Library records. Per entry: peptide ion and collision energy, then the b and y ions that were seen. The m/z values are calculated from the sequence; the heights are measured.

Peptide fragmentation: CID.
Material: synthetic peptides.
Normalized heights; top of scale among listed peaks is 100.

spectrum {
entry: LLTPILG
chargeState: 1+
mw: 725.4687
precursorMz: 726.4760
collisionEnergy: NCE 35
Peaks
328.223/1 = b3
399.260/86 = y4
425.276/3 = b4
500.308/22 = y5
538.360/22 = b5
613.392/3 = y6
651.444/100 = b6
}

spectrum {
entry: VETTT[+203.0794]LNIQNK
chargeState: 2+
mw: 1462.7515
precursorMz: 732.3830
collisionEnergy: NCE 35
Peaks
229.118/14 = b2
261.156/39 = y2
330.166/12 = b3
365.216/1 = y6++
389.214/56 = y3
431.214/10 = b4
502.298/43 = y4
517.280/39 = y7++
567.804/2 = y8++
616.341/100 = y5
618.328/37 = y9++
682.849/5 = y10++
848.425/4 = b6
962.468/6 = b7
1033.552/35 = y7
1075.552/25 = b8
1134.600/6 = y8
1203.610/8 = b9
1235.648/8 = y9
1317.653/5 = b10
}

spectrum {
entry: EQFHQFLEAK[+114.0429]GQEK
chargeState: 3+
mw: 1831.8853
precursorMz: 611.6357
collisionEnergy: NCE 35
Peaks
258.108/8 = b2
271.622/3 = b4++
276.155/5 = y2
352.190/12 = y5++
387.709/32 = y6++
404.214/4 = y3
405.177/1 = b3
409.185/2 = b6++
452.230/25 = y7++
461.235/100 = y4
465.727/7 = b7++
508.772/15 = y8++
530.248/18 = b8++
542.236/2 = b4
565.767/7 = b9++
582.306/10 = y9++
646.336/8 = y10++
670.294/3 = b5
686.836/11 = b10++
703.373/33 = y5
715.347/21 = b11++
774.410/40 = y6
779.376/6 = b12++
788.399/40 = y12++
817.363/6 = b6
843.897/17 = b13++
903.453/34 = y7
930.447/9 = b7
1016.537/4 = y8
1059.489/6 = b8
1130.526/8 = b9
}